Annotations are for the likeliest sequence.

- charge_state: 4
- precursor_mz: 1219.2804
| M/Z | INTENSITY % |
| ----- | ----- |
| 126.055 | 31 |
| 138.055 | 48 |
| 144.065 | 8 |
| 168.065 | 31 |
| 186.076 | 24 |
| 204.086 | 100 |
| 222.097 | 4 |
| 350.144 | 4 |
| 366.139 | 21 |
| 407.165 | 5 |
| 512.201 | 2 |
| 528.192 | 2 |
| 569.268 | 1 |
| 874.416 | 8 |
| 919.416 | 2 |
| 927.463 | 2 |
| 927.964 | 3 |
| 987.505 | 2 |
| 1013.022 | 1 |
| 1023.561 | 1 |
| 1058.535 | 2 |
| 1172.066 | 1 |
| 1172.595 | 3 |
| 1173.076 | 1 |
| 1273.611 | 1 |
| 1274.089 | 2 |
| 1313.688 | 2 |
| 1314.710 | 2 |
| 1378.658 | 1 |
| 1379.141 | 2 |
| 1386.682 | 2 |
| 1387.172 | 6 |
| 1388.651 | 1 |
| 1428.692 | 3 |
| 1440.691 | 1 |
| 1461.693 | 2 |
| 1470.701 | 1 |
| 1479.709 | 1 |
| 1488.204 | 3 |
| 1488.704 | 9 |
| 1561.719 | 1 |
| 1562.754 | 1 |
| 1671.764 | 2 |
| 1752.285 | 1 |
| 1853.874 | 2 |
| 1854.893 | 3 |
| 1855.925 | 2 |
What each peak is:
y(5)+	569.268
y(8)+ +PAH	874.416
y(9)+ +L	987.505
y(10)+ +A	1058.535
y(13)+ +AAL	1313.688
y(18)++	927.463
y(23)++	1172.066
b(9)+	919.416
ox HexNAc fragment	138.055
ox HexNAc fragment	144.065
ox HexNAc-2H2O	168.065
ox HexNAc-H2O	186.076
ox HexNAc	204.086
ox HexHexNAc	366.139
ox HexHexNAcFuc	512.201
ox Hex2HexNAc	528.192
Y0++	1386.682
Y1++	1488.204
y(18)++ iso1	927.964
Y1++ iso1	1488.704
Peptide: NISDGFDGIPDNVDAALALPAHSYSGR with an N-glycan of about 2102 Da, composition not settled
Confidence: 90%
Observed mass: 4873.092 Da

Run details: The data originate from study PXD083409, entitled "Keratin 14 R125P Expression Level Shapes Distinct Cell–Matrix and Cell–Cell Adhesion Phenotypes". The sample originates from Homo sapiens. Recorded for this sample: material: integrin adhesion complexes from keratinocytes; time: 72 h culture; extract: DTBP-crosslinked integrin adhesion complex isolation, in-gel trypsin digestion. Protease used: trypsin. For these measurements the instrument was Q Exactive HF.